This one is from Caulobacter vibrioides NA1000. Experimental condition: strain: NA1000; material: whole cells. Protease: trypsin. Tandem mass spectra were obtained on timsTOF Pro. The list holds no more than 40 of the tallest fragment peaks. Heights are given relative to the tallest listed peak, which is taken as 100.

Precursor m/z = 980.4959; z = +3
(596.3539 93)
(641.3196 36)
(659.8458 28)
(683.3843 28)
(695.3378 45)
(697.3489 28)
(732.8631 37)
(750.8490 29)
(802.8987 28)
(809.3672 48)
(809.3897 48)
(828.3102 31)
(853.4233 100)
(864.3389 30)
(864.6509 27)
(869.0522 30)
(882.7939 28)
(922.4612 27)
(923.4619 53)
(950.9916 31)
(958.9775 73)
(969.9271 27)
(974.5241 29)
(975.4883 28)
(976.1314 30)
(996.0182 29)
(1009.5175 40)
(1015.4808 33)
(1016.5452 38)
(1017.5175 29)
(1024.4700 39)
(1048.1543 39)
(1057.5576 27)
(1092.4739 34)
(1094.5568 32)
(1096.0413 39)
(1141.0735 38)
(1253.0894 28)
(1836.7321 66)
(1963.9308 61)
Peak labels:
y5: 695.3378
y6 +N: 809.3897
y7 +L: 922.4612
y9 +AT: 1094.5568
y12++ +EQI: 732.8631
y19++: 1141.0735
b14++: 802.8987
b16++ +QI: 923.4619
b17++ +A: 958.9775
b18++ +T: 1009.5175
y11-NH3++: 659.8458
b6-H2O: 641.3196
b22-H2O++: 1253.0894
Peptide candidates: {"TEIVTDPYRELSAEQIATLNDYLER": "90%"}
Modified residues: none | Elemental formula: C128H203N33O46 | Precursor mass error: +3.4 ppm | Explained intensity: 33% | Cleavages seen: 8 of 24 | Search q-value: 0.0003 | Protein's organism: Caulobacter vibrioides | Residues whose order the peaks leave open: T1-D6, P7-A13, Q15-I16, D21-R25